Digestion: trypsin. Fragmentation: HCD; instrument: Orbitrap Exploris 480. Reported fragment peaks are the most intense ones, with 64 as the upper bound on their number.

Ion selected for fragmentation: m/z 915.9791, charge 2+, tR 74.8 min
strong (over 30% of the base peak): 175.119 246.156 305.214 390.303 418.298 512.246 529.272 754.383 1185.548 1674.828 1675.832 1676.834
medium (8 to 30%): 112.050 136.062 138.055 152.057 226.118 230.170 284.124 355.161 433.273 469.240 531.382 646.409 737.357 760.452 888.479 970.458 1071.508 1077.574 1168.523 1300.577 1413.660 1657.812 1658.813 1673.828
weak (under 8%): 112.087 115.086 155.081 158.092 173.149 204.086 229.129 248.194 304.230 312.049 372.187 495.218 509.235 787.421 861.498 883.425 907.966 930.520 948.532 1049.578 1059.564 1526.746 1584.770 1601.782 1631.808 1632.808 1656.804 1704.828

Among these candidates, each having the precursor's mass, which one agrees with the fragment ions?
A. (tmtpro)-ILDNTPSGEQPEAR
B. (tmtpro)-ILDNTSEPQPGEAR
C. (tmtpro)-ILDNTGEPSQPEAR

Option: B; peptide: (tmtpro)-ILDNTSEPQPGEAR.

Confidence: confident, 99%
Labelled peaks: 175.119 [y1], 246.156 [y2], 529.272 [y5], 754.383 [y7], 883.425 [y8], 970.458 [y9], 1071.508 [y10], 1185.548 [y11], 1300.577 [y12], 1413.660 [y13], 418.298 [b1], 531.382 [b2], 646.409 [b3], 760.452 [b4], 861.498 [b5], 948.532 [b6], 1077.574 [b7], 158.092 [y1-NH3], 229.129 [y2-NH3], 512.246 [y5-NH3], 737.357 [y7-NH3], 1168.523 [y11-NH3], 930.520 [b6-H2O], 1059.564 [b7-H2O], 390.303 [a1], 1049.578 [a7], 155.081 [int PG], 226.118 [int PQ], 284.124 [int PGE], 355.161 [int EPQ], 509.235 [int PQPGE], 112.087 [immonium R-NH3], 305.214 [intact tag]